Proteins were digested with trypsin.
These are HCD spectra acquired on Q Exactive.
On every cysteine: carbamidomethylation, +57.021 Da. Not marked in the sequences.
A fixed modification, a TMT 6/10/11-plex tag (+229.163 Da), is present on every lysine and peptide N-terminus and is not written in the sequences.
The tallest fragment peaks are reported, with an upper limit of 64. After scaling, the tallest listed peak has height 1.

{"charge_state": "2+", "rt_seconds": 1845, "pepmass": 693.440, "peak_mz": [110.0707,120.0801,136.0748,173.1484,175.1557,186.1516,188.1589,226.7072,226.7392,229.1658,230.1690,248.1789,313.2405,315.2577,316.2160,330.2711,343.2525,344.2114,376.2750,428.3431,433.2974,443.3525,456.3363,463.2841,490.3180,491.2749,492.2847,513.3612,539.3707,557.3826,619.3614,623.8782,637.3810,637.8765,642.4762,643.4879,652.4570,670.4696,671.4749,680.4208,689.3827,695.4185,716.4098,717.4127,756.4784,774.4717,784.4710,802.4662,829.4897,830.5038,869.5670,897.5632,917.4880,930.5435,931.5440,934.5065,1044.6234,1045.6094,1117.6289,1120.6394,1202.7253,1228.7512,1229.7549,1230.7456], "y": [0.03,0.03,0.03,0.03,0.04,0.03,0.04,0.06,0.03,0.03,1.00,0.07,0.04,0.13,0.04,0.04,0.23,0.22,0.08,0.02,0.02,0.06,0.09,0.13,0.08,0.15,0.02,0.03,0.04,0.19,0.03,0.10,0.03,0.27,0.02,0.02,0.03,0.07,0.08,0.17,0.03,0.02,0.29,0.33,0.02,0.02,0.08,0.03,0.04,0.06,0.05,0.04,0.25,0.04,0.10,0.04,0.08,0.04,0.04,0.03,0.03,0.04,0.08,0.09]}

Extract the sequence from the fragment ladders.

Precursor neutral mass is 1384.865 Da (m/z 693.440, charge state 2+).

The y ladder begins at 19.018 (water plus a proton) and is read from the C-terminus:
y1 376.2750: +357.2572 = K(+229.16)
y2 433.2974: +57.0224 = G
y3 490.3180: +57.0206 = G
y4 619.3614: +129.0434 = E
y5 716.4098: +97.0484 = P
y6 829.4897: +113.0799 = L/I
y7 930.5435: +101.0538 = T
Taking the last y ion from MH+ leaves 455.33 = maybe L/I + L/I, after taking off the terminal +229.16

b ladder, read from the N-terminal end, beginning with a proton (1.007):
b1 343.2525: +342.2452 = L/I with the terminal +229.16
b2 456.3363: +113.0838 = L/I
b3 557.3826: +101.0463 = T
b4 670.4696: +113.0870 = L/I

Match = LITLPEGGK, mass (calc.) = 1384.870 Da. The masses do not tell L from I, so that choice is not read from the ladders.

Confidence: secure, 99%
Peak identities:
230.17: cleaved tag
315.26: a1
343.25: b1
376.28: y1
428.34: a2
433.30: y2
456.34: b2
490.32: y3
539.37: b3-18
557.38: b3
619.36: y4
642.48: a4
652.46: b4-18
670.47: b4
716.41: y5
829.49: y6
930.54: y7